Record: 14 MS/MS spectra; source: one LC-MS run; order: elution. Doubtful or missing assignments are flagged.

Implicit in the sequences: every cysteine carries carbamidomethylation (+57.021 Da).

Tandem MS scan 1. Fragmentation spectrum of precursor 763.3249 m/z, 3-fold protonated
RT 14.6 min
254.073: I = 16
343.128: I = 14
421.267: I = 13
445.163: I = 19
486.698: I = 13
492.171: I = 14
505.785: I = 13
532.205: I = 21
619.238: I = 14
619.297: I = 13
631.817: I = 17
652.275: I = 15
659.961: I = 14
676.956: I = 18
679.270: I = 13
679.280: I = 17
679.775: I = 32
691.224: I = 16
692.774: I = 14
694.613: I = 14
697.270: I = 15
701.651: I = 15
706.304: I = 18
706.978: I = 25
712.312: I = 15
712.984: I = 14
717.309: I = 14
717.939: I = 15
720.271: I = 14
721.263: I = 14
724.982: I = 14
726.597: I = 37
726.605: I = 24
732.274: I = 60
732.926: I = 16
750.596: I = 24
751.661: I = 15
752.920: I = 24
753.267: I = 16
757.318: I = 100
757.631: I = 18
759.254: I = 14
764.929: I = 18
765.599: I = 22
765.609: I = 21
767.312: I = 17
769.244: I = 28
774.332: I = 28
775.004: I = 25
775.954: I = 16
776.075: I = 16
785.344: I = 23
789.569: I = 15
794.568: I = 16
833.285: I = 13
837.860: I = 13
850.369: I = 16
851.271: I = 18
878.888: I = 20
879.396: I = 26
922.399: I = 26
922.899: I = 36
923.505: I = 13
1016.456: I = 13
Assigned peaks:
486.698  y8++
679.280  y13++
850.369  y16++ +TLQ
878.888  y17++ +G
922.399  y18++ +S
724.982  y23+++
445.163  b6
532.205  b7 +S
785.344  b10-H2O
757.318  precursor-H2O+++
879.396  y17++ isotope
922.899  y18++ isotope
Best candidate: DGSGGASGTLQPSSGGGSSNS(+79.97)RER - speculative; DGSGGASGTLQPSSGGGSS(+79.97)NSRER - speculative; DGSGGASGTLQPSSGGGS(+79.97)SNSRER - speculative; DGSGGASGTLQPSS(+79.97)GGGSSNSRER - speculative
Same sequence; the site is what is uncertain.

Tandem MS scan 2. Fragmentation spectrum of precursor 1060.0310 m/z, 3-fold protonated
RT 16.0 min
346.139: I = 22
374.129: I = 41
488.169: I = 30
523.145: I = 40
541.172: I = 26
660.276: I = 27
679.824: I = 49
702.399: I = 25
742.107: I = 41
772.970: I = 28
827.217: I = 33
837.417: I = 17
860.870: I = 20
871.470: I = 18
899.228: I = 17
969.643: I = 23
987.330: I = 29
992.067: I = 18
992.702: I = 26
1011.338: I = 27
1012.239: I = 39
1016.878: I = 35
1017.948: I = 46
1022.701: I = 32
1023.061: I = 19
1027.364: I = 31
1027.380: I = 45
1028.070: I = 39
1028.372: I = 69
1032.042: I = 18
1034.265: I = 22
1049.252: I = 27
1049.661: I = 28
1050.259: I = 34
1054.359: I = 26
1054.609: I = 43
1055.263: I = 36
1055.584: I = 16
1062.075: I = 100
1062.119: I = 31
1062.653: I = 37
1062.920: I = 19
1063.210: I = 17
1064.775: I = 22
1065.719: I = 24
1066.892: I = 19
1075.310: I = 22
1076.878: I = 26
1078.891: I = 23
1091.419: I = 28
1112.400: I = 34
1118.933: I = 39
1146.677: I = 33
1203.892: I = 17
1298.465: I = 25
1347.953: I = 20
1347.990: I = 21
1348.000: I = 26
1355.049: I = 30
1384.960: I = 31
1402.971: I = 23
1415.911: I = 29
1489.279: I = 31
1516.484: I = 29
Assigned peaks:
1076.878  y19++
1112.400  y20++ +A
1402.971  y25++
374.129  b4
488.169  b5 +N
827.217  b8 +S(+79.97)GD
1516.484  b28++
1027.364  precursor-H3PO4+++
Best candidate: DSGNNS(+79.97)GDQATEEEEGGYS(+79.97)CGTAESHDSK - speculative; DSGNNS(+79.97)GDQATEEEEGGYSCGTAES(+79.97)HDSK - speculative; DSGNNS(+79.97)GDQATEEEEGGYSCGTAESHDS(+79.97)K - speculative; DSGNNS(+79.97)GDQATEEEEGGY(+79.97)SCGTAESHDSK - speculative
Same sequence; the site is what is uncertain.

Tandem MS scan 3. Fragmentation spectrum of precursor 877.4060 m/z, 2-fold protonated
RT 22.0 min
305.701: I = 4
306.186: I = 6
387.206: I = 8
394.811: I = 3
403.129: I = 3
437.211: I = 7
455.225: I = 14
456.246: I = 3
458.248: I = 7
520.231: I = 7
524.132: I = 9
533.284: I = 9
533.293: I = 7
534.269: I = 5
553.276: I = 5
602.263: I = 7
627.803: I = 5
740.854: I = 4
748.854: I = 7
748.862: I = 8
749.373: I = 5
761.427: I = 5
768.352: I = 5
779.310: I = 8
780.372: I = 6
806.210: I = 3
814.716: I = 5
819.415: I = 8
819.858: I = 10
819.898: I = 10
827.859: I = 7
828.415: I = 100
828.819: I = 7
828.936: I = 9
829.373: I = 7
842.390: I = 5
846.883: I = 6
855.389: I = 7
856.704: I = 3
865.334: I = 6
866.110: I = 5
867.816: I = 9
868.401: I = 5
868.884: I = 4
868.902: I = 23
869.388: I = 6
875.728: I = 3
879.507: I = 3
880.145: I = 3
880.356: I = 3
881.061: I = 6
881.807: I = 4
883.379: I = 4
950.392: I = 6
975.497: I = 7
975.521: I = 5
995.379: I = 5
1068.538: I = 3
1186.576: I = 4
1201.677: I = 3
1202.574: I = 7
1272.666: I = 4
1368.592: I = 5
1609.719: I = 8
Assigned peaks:
533.293  y5
975.521  y9
1368.592  y12 +S(+79.97)PE
748.854  y13++ +K
779.310  b7
455.225  b5-H3PO4
768.352  b8-H3PO4
602.263  b11-H2O++
828.415  precursor-H3PO4++
868.401  precursor-H2O++
868.884  precursor-NH3++
456.246  internal NLID
869.388  precursor-NH3++ isotope
Best candidate: AADKS(+79.97)PESQNLIDGTK - good
Modifications: phosphorylation on S5
Calculated monoisotopic mass: 1752.7931 Da
Precursor error: +2.5 ppm
Matched intensity: 36%
Backbone bonds with an ion: 4 of 15
Protein: Zinc finger protein 532 (ZNF532, Q9HCE3)
Taxon: Homo sapiens
Residues whose order the peaks leave open: A1-D3, S5-E7, S8-L11, I12-K16

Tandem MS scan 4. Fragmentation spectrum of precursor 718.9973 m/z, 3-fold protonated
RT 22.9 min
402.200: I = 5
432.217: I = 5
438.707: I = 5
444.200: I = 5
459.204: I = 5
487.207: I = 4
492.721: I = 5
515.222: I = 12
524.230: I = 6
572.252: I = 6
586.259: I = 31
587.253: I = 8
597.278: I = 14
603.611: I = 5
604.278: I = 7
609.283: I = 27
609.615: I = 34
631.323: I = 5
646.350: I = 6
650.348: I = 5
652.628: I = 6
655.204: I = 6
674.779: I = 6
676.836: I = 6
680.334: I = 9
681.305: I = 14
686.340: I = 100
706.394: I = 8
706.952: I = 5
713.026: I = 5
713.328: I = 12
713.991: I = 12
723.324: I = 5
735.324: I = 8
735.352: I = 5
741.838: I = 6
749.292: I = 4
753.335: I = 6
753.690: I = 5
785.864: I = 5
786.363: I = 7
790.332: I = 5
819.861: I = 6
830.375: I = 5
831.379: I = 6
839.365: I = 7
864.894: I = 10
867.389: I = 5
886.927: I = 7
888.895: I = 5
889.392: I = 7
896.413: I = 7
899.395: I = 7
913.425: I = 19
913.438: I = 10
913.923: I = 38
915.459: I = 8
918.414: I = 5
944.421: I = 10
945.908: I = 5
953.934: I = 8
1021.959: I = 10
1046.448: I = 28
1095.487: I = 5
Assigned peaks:
432.217  y3 +QER
915.459  y8
674.779  y11++ +S(+79.97)HE
839.365  y14++ +VET
888.895  y15++ +V
681.305  y17+++ +HQ
706.394  b6
944.421  y16-NH3++
686.340  precursor-H3PO4+++
713.328  precursor-NH3+++
889.392  y15++ isotope
Best candidate: LHQVVETS(+79.97)HEDLPASQER - fair; LHQVVETSHEDLPAS(+79.97)QER - speculative; LHQVVET(+79.97)SHEDLPASQER - speculative
Same sequence; the site is what is uncertain.
Protein: Mitotic checkpoint serine/threonine-protein kinase BUB1 (BUB1, O43683)
Taxon: Homo sapiens

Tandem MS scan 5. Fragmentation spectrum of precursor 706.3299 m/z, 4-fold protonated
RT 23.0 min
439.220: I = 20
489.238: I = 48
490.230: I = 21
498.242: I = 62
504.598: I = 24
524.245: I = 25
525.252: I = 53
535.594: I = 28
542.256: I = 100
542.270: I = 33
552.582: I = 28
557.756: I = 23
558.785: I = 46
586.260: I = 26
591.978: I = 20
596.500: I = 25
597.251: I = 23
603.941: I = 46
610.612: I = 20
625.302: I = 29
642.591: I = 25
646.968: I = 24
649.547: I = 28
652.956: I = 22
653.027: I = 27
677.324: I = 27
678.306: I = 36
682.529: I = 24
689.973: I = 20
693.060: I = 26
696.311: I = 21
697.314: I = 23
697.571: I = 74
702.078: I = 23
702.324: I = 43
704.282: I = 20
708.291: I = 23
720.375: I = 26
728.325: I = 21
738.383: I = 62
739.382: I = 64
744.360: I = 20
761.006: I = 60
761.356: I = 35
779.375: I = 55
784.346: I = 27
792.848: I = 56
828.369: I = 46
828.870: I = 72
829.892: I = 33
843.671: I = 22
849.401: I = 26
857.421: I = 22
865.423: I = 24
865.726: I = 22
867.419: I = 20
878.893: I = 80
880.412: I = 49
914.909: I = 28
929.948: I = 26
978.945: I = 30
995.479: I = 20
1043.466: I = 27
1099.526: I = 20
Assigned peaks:
498.242  y4
558.785  y9++
728.325  y12++ +TAS(+79.97)
792.848  y13++ +E
828.369  y14++ +A
552.582  y14+++
878.893  y15++ +T
586.260  y15+++
761.006  y20+++
865.726  y24+++
649.547  y24++++
542.256  b6
738.383  b8 +PV
867.419  b9 +E
995.479  b10 +Q
1099.526  y9-NH3
784.346  y13-NH3++
779.375  y14-H3PO4++
829.892  y15-H3PO4++
865.423  y16-H3PO4++
524.245  b6-H2O
720.375  b8-H2O
849.401  b9-H2O
702.078  precursor-NH3++++
702.324  precursor-NH3++++ isotope
828.870  y14++ isotope
Best candidate: QVAGDAPVEQATAETAS(+79.97)PVHREEHGR - fair; QVAGDAPVEQATAET(+79.97)ASPVHREEHGR - speculative
Same sequence; the site is what is uncertain.
Protein: Ras-responsive element-binding protein 1 (RREB1, Q92766)
Taxon: Homo sapiens

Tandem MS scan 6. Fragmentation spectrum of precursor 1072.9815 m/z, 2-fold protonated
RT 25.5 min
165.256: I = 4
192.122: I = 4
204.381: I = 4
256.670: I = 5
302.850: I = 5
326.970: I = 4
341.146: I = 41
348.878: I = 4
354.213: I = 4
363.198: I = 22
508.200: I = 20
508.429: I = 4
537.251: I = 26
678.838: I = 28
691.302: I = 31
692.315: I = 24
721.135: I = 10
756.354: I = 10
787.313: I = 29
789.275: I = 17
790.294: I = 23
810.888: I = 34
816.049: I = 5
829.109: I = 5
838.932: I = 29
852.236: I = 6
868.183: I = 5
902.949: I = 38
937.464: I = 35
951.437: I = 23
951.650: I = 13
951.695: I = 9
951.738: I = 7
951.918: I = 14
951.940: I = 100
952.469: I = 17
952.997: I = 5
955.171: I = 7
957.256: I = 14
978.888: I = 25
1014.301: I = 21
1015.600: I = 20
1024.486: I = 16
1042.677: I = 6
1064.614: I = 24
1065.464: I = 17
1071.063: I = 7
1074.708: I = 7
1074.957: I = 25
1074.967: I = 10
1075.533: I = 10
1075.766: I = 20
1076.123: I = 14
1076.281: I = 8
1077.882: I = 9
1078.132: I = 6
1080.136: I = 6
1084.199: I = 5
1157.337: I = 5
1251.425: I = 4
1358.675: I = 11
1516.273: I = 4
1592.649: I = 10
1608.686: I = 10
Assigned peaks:
363.198  y3 +TSR
937.464  y9
678.838  y13++
951.437  y18++
341.146  b3 +DQP
789.275  b7
1608.686  b15
508.200  b5-NH3
691.302  b7-H3PO4
Best candidate: DQPPSPS(+79.97)PPPQSEALSSTSR - fair; DQPPS(+79.97)PSPPPQSEALSSTSR - speculative
Same sequence; the site is what is uncertain.
Protein: Vacuolar fusion protein MON1 homolog B (MON1B, Q7L1V2)
Taxon: Homo sapiens

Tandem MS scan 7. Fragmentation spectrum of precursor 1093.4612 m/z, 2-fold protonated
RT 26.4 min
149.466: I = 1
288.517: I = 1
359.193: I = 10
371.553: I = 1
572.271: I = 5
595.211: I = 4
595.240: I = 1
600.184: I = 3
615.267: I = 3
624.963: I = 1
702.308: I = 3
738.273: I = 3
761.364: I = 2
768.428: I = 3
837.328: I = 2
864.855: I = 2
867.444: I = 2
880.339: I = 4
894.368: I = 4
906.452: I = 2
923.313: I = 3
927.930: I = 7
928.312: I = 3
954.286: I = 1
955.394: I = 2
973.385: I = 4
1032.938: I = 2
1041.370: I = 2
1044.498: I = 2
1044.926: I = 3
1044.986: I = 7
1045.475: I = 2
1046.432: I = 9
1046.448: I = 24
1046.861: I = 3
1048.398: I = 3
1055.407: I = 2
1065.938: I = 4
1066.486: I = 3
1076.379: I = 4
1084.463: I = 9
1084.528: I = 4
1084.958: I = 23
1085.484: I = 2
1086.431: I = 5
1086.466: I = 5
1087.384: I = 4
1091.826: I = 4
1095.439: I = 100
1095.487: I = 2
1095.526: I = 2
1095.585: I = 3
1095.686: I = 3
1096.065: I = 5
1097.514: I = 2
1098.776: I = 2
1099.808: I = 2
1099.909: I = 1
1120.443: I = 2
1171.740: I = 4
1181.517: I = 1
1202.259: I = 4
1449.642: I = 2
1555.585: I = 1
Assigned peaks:
359.193  y3 +PDK
738.273  y6 +S(+79.97)PD
1066.486  y9 +LSK
1181.517  y10 +D
864.855  y14++
1120.443  b9
1084.463  precursor-H2O++
1084.958  precursor-NH3++
Best candidate: ELSQCNCIDLSKS(+79.97)PDPDK - good
Modifications: phosphorylation on S13
Calculated monoisotopic mass: 2184.9069 Da
Precursor error: +0.5 ppm
Matched intensity: 15%
Backbone bonds with an ion: 5 of 17
Protein: Terminal uridylyltransferase 4 (TUT4, Q5TAX3)
Taxon: Homo sapiens
Residues whose order the peaks leave open: E1-Q4, C5-I8, L10-K12, S13-D15, P16-K18

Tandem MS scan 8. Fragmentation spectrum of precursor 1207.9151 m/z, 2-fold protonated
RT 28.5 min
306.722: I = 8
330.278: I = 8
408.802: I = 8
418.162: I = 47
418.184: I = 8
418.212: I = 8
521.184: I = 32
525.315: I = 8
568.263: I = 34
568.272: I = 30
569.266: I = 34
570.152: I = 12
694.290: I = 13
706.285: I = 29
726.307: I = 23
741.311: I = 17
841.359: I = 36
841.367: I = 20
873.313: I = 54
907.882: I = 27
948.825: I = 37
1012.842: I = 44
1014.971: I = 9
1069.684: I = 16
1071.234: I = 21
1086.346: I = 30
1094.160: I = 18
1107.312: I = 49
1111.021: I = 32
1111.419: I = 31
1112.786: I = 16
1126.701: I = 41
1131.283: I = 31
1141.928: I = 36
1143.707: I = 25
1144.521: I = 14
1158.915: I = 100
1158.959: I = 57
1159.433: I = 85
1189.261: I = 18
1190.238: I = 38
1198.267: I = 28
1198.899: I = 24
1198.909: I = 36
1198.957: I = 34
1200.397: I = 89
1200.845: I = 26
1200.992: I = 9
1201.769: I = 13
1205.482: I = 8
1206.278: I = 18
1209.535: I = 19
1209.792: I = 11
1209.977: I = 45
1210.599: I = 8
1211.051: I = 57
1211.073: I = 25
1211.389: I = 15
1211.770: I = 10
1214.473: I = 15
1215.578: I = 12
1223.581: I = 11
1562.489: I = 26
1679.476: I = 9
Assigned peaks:
568.263  y4
841.359  y7 +TGD
1562.489  y12
521.184  b4
1111.419  b10
1158.915  precursor-H3PO4++
1198.899  precursor-H2O++
Best candidate: FEDEGAGFEES(+79.97)S(+79.97)ETGDYEEK - good
Modifications: phosphorylation on S11 and phosphorylation on S12
Calculated monoisotopic mass: 2413.8036 Da
Precursor error: +5.0 ppm
Matched intensity: 16%
Backbone bonds with an ion: 5 of 19
Protein: Microtubule-associated protein 1B (MAP1B, P46821)
Taxon: Homo sapiens
Residues whose order the peaks leave open: F1-E4, G5-F8, S11-E13, T14-D16, Y17-K20

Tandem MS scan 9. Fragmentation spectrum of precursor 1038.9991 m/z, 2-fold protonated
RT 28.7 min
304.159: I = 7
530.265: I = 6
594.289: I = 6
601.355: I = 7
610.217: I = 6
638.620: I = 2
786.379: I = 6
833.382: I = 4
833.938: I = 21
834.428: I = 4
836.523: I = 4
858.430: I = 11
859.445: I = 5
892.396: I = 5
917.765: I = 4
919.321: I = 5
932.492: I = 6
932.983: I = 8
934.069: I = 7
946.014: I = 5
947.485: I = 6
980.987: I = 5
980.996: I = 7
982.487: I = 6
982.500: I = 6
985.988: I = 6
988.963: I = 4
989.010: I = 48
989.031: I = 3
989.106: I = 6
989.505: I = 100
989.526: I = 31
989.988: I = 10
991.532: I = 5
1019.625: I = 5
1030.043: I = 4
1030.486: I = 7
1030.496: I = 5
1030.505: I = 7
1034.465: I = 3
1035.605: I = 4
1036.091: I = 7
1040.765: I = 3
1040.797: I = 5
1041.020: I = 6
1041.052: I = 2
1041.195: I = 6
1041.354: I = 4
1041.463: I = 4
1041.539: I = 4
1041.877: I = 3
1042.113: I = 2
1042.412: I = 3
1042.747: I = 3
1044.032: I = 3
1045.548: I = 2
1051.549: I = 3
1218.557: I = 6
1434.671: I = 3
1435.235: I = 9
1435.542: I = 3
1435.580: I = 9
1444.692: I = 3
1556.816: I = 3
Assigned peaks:
304.159  y2 +ER
833.382  y6
1444.692  y12
1030.486  precursor-NH3++
Best candidate: ALYTPSGEPIQSWDDIER - tentative; DSSM(+15.99)TAITTQASMEFRRK picked at isotope +1 - speculative
The evidence is split between these peptides.

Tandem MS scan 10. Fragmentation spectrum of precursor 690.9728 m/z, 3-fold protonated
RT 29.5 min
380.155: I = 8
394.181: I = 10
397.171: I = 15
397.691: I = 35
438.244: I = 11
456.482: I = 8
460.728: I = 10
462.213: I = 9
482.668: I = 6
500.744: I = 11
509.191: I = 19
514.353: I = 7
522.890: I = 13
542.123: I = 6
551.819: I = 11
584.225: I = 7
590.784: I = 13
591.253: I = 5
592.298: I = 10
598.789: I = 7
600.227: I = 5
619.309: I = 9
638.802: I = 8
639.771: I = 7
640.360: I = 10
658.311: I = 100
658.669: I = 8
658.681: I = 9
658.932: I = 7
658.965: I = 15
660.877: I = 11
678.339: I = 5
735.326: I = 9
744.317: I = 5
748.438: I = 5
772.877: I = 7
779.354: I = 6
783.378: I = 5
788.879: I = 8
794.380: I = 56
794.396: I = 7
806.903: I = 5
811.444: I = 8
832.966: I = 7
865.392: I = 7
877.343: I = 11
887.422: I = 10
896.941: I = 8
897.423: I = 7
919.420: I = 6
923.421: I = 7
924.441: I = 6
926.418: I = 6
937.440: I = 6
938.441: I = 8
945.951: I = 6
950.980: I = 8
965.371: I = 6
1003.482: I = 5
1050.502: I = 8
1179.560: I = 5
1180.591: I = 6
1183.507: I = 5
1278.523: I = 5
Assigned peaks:
438.244  y4
794.380  y8
397.691  y8++
923.421  y9 +E
462.213  y9++
788.879  y16++
877.343  b8
397.171  b4-H3PO4
779.354  b8-H3PO4
1050.502  b11-H3PO4
1179.560  b12-H3PO4
658.311  precursor-H3PO4+++
591.253  internal PSGDPH
Best candidate: T(+79.97)PTDPGLDSALEPSGDPHGK - fair; TPT(+79.97)DPGLDSALEPSGDPHGK - speculative
Same sequence; the site is what is uncertain.
Protein: Calmodulin-regulated spectrin-associated protein 1 (CAMSAP1, Q5T5Y3)
Taxon: Homo sapiens

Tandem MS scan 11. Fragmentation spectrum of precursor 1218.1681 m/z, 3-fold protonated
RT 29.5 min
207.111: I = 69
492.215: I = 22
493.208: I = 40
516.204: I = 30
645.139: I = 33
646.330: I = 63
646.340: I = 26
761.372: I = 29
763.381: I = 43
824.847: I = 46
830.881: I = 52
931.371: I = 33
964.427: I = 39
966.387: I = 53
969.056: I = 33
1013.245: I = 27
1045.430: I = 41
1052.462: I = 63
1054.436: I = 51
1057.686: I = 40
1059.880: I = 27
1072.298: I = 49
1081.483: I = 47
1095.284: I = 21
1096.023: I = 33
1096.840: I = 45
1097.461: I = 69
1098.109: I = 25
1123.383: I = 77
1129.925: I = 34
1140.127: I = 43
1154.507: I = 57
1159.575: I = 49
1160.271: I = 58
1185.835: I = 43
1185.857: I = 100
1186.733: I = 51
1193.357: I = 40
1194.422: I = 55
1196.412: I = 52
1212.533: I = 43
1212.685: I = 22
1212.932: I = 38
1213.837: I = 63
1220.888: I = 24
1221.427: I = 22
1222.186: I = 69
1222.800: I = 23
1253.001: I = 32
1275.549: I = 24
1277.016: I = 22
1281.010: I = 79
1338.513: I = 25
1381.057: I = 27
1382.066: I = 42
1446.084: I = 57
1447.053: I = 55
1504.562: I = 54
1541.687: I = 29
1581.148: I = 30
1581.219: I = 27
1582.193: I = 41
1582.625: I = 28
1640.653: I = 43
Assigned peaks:
646.340  y6
761.372  y7 +D
1381.057  y25++
1581.148  y29++
492.215  b4
1081.483  y20-H3PO4++
207.111  a2
Best candidate: SFEQPSSEASVEDSNQADVKSDEET(+79.97)DDGVDDLK - speculative; SFEQPSSEASVEDSNQADVKS(+79.97)DEETDDGVDDLK - speculative; SFEQPSSEASVEDS(+79.97)NQADVKSDEETDDGVDDLK - speculative; SFEQPSSEAS(+79.97)VEDSNQADVKSDEETDDGVDDLK - speculative
Same sequence; the site is what is uncertain.

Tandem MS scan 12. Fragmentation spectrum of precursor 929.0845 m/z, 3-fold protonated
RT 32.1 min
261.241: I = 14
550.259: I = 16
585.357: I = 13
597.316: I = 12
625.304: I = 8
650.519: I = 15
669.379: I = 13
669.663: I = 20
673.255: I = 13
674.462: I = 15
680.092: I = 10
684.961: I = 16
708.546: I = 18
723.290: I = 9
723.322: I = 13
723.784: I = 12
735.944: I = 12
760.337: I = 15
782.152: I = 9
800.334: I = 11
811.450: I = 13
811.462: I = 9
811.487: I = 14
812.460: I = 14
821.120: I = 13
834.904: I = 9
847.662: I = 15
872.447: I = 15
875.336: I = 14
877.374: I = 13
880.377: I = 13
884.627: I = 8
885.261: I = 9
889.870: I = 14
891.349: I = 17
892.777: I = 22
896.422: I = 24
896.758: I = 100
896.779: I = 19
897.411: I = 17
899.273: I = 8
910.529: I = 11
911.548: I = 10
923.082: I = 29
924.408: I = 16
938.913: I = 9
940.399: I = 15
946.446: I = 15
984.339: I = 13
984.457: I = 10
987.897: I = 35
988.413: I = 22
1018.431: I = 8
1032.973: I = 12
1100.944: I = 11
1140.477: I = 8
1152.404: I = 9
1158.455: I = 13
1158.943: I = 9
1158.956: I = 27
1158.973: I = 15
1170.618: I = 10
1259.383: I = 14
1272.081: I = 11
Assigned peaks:
585.357  y5
811.450  y7 +PE
910.529  y8 +V
723.322  b6
723.290  b12++
987.897  b17++
1100.944  b19++ +PE
1158.455  b20++ +D
760.337  b14-H3PO4++
938.913  b17-H3PO4++
896.422  precursor-H3PO4+++
923.082  precursor-H2O+++
1158.956  b20++ isotope
Best candidate: RKVS(+79.97)GDSS(+79.97)HTETTAEEVPEDPLLK - speculative; RKVS(+79.97)GDS(+79.97)SHTETTAEEVPEDPLLK - speculative; RKVS(+79.97)GDSSHT(+79.97)ETTAEEVPEDPLLK - speculative; RKVS(+79.97)GDSSHTET(+79.97)TAEEVPEDPLLK - speculative
Same sequence; the site is what is uncertain.

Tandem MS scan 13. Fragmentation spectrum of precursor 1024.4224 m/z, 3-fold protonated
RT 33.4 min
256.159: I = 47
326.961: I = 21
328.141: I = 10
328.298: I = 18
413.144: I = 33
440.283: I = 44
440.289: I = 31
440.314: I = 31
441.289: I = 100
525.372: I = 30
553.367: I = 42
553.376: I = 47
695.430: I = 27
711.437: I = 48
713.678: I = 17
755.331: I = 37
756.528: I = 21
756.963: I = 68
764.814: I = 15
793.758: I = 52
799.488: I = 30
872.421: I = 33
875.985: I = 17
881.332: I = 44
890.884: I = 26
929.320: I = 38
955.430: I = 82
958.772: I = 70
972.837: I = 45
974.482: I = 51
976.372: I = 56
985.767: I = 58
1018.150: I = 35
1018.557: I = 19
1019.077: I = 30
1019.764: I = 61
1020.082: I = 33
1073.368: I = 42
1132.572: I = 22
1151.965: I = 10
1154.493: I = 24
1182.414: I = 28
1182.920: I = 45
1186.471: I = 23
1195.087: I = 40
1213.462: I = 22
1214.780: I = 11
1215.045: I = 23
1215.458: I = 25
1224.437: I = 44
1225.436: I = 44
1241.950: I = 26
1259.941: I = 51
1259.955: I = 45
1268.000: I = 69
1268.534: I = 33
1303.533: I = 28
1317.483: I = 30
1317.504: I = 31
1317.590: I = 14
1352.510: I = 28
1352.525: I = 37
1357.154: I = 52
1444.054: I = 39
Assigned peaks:
1224.437  y20++
1259.941  y21++ +A
1444.054  y25++
440.289  b5
553.367  b6 +L
711.437  b8 +AS
1215.458  y9-H2O
525.372  a6
Best candidate: LAALALASSENSSST(+79.97)PEECEEM(+15.99)S(+79.97)EKPK - speculative; LAALALASSENSSS(+79.97)T(+79.97)PEECEEM(+15.99)SEKPK - speculative; LAALALASSENSSS(+79.97)TPEECEEM(+15.99)S(+79.97)EKPK - speculative; LAALALASSENSS(+79.97)ST(+79.97)PEECEEM(+15.99)SEKPK - speculative
Same sequence; the site is what is uncertain.

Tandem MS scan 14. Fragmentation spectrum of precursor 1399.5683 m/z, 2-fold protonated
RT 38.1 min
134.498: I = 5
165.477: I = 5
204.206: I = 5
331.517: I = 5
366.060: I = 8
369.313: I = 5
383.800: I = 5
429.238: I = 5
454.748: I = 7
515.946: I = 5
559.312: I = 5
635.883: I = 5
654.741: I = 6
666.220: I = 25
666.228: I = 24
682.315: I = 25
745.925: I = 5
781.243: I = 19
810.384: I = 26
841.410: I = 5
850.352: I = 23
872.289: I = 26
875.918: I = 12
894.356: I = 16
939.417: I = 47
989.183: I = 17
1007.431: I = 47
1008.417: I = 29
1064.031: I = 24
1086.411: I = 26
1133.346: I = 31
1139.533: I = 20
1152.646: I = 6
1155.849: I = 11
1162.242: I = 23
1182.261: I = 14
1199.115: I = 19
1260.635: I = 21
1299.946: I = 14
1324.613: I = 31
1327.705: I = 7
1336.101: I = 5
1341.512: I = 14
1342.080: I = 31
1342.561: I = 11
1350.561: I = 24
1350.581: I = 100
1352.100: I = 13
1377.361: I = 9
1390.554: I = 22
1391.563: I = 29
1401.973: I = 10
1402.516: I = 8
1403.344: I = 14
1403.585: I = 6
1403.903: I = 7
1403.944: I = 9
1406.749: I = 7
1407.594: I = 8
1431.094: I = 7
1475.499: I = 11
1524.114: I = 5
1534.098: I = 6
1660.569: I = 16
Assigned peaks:
682.315  y5
810.384  y6 +Q
939.417  y7 +E
1139.533  y9 +SI
1403.585  y11 +PS(+79.97)
666.228  b5
781.243  b6 +D
1007.431  b8 +IL
1350.581  precursor-H3PO4++
1390.554  precursor-H2O++
Best candidate: EYEEDDILASDDPS(+79.97)SIEQYENTR - fair; EYEEDDILAS(+79.97)DDPSSIEQYENTR - speculative
Same sequence; the site is what is uncertain.
Protein: Trimethylguanosine synthase (TGS1, Q96RS0)
Taxon: Homo sapiens

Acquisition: Sample source (organism): Homo sapiens. The sample: strain: HEK293T; material: cell lysate; extract: TiO2 phosphopeptide enrichment; genotype: GFP only (control). The protease used was trypsin.